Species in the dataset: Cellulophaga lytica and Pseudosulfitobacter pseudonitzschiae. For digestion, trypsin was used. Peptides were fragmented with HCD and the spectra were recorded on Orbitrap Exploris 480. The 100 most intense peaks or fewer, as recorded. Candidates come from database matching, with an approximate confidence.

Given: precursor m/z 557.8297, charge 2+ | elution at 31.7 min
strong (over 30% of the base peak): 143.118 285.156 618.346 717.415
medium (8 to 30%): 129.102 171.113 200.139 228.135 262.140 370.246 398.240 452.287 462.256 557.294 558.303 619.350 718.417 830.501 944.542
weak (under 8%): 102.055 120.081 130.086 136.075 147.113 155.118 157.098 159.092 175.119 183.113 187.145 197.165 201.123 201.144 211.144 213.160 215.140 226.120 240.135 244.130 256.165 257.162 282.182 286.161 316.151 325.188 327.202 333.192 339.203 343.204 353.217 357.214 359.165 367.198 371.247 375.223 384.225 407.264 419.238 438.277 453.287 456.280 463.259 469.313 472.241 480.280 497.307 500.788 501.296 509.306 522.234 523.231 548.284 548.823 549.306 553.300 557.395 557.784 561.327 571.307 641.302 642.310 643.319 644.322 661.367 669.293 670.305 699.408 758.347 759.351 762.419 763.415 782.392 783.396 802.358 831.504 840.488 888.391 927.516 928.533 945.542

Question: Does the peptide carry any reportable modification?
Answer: The answer is no.

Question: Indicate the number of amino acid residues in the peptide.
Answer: It contains 11 residues.

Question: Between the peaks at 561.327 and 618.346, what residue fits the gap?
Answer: Taking the difference yields 57.019, in agreement with glycine (G), residue mass 57.021.

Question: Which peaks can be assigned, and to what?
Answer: 129.10 y1-H2O, 130.09 y1-NH3, 143.12 a2, 147.11 y1, 157.10 int. VG, 171.11 b2, 183.11 int. SL-H2O, 200.14 int. LN-CO, 201.12 int. SL, 201.14 int. LN-CO 13C, 213.16 int. IV, 228.14 int. LN, 244.13 y2-H2O, 256.17 int. VGV, 257.16 a3, 262.14 y2, 285.16 b3, 286.16 b3 13C, 316.15 int. SLD, 327.20 int. NIV, 357.21 y3-H2O, 370.25 a4, 371.25 a4 13C, 375.22 y3, 384.23 int. NIVG, 398.24 b4, 462.26 y4, 463.26 y4 13C, 469.31 a5, 480.28 b5-NH3, 497.31 b5, 548.82 parent-H2O^2+, 561.33 y5, 618.35 y6, 619.35 y6 13C, 699.41 y7-H2O, 717.42 y7, 718.42 y7 13C, 830.50 y8, 831.50 y8 13C, 927.52 y9-NH3, 944.54 y9, 945.54 y9 13C

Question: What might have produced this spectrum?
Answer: GLNIVGVSLDK (confident, 99%)
Likely co-fragmented peptide: MFKDGDTITIEPFR, 3+, precursor 557.28. Ions: 175.12 y1, 419.24 y3, 548.28 y4, 661.37 y5, 762.42 y6